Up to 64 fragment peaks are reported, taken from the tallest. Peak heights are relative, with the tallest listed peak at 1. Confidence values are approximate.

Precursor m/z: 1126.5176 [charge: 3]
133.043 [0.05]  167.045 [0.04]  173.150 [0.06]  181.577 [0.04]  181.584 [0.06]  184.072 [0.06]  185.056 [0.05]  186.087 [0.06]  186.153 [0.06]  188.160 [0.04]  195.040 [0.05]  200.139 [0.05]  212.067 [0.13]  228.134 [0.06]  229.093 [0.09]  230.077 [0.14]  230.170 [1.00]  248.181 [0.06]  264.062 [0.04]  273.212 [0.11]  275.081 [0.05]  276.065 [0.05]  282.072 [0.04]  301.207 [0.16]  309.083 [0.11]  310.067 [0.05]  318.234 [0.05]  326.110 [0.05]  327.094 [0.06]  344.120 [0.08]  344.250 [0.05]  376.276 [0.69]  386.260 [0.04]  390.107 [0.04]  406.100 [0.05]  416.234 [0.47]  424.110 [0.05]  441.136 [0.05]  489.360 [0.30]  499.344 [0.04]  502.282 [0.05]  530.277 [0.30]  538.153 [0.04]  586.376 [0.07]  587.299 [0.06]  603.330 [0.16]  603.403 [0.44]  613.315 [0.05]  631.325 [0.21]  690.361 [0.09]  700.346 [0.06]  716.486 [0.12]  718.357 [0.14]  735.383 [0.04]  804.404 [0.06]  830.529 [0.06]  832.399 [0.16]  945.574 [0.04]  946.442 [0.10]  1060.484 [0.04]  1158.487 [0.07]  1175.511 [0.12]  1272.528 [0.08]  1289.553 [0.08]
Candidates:
#1 [TMT6plex]-ADNTSNNNDNINANC[Carbamidomethyl]DNNNDNNINLK[TMT6plex], probability 99%
Mods: a TMT 6/10/11-plex tag on the N-terminus, carbamidomethylation on C15 and a TMT 6/10/11-plex tag on K26
Molecular formula: C126[13C]8H215N43[15N]2O55S
Theoretical neutral mass: 3376.5340 Da
Error: -0.9 ppm
From protein: Basal complex transmembrane protein 2 (PF3D7_0704100, C0H4K4)
Location: 1199-1224
Protein's organism: Plasmodium falciparum
Observed mass: 3376.531 Da
Explained peaks:
133.043	imm. C(cam)
186.087	internal NA
200.139	internal NI-CO
228.134	internal NI
229.093	internal NN
230.077	internal DN
230.170	tag ion
273.212	a1
275.081	internal NC[Carbamidomethyl]
276.065	internal C[Carbamidomethyl]D
301.207	b1
344.120	internal NND
376.276	y1
390.107	internal NC[Carbamidomethyl]D
416.234	b2
489.360	y2
502.282	a3
530.277	b3
586.376	y3-NH3
603.330	a4
603.403	y3
613.315	b4-H2O
631.325	b4
690.361	a5
700.346	b5-H2O
716.486	y4
718.357	b5
804.404	a6
830.529	y5
832.399	b6
946.442	b7
1060.484	b8
1158.487	b9-NH3
1175.511	b9
1272.528	b10-NH3
1289.553	b10

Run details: Derived from Plasmodium falciparum 3D7. Experimental condition: strain: 3D7 DiCre PP7-HA:loxP; material: schizonts (saponin-lysed parasite pellet); medium: RPMI 1640 with Albumax II in human erythrocytes; extract: SMOAC phosphopeptide enrichment, basic reversed-phase fractionation; tmt channels: vehicle (DMSO) vs rapamycin-induced PP7 disruption, 5 each; fraction: fraction 4. Proteins were cut into peptides with trypsin. Acquired on Orbitrap Eclipse with HCD.